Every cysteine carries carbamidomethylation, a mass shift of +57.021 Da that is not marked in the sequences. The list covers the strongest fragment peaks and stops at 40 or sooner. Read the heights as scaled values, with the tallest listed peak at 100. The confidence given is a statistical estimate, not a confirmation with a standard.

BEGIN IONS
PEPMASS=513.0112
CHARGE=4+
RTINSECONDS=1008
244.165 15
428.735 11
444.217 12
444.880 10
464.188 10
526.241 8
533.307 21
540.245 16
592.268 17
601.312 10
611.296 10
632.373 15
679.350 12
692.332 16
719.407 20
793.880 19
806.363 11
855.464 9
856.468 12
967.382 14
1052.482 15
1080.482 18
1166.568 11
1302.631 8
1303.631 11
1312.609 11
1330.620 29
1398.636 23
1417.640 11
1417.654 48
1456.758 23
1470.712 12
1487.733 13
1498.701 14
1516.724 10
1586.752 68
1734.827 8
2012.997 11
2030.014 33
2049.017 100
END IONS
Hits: {"[Gln->pyro-Glu]-QHTDKVDCLLHSVAFAPK": "very high"}
Calculated mass: 2048.0149 Da; Cleavages seen: 10 of 17; Stretches of unproven order: Q1-K5, D7-C8, A14-F15, P17-K18
Identified fragments: 244.165 [y2] | 533.307 [y5] | 632.373 [y6] | 719.407 [y7] | 856.468 [y8] | 428.735 [y8^2] | 679.350 [y12^2] | 1456.758 [y13] | 692.332 [b6] | 967.382 [b8] | 1080.482 [b9] | 1330.620 [b11] | 444.217 [b11^3] | 1417.654 [b12] | 1516.724 [b13] | 1734.827 [b15] | 1312.609 [b11-H2O] | 1498.701 [b13-H2O] | 1052.482 [a9] | 1302.631 [a11] | 2049.017 [parent] | 1303.631 [a11 isotope]

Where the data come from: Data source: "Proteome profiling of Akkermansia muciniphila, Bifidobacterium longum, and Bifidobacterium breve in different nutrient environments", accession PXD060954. Origin (species): Akkermansia muciniphila ATCC BAA-835. Sample conditions: strain: ATCC BAA-835; treatment: monoculture; medium: BHI base medium; material: cell pellet; time: 24 h. Digestion was done with trypsin. Measurements were performed with timsTOF Pro as the instrument.